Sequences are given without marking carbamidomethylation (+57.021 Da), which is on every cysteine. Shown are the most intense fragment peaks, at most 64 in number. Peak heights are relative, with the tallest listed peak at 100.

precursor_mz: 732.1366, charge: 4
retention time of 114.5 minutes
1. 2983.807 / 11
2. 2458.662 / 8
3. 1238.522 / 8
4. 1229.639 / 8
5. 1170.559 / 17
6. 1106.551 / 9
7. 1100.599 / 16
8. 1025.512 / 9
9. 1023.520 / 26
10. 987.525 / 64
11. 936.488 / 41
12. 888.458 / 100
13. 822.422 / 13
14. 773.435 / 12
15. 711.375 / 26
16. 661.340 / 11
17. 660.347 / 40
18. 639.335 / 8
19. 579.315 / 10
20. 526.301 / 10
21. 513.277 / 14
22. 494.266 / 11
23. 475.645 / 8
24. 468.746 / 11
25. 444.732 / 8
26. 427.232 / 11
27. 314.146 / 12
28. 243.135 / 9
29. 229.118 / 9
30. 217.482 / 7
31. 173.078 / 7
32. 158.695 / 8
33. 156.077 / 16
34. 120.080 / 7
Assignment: RNELFLDVLESVNLLM[Oxidation]SPQGQVLSAH 99%
PTMs: oxidation on M16
Monoisotopic mass: 2924.5066 Da
Error: +3.7 ppm
Bonds covered: 15 of 25
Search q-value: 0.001
Protein match: AP-2 complex subunit mu (Ap2m1, P84092)
Measured neutral mass: 2924.517 Da
Peptide ends: one end was not made by the enzyme
Stretches of unproven order: R1-L4, S11-L15, P18-Q19, G20-Q21, S24-A25
Fragment annotation:
156.077,y(1)+ +H
314.146,y(3)+ +SA
427.232,y(4)+ +L
526.301,y(5)+ +V
711.375,y(7)+ +GQ
936.488,y(9)+ +PQ
468.746,y(9)++
1023.520,y(10)+ +S
1170.559,y(11)+ +M[Oxidation]
513.277,b(4)+
660.347,b(5)+ +F
773.435,b(6)+ +L
888.458,b(7)+ +D
444.732,b(7)++
987.525,b(8)+ +V
494.266,b(8)++
1100.599,b(9)+ +L
1229.639,b(10)+ +E
1106.551,y(11)-CH4SO+
229.118,int LD
243.135,int EL
120.080,immonium F

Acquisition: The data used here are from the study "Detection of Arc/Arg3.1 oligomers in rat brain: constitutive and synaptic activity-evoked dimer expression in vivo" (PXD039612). Sample species: Rattus norvegicus. Protein cleavage by trypsin. Which instrument and fragmentation? Orbitrap Exploris 480 and HCD.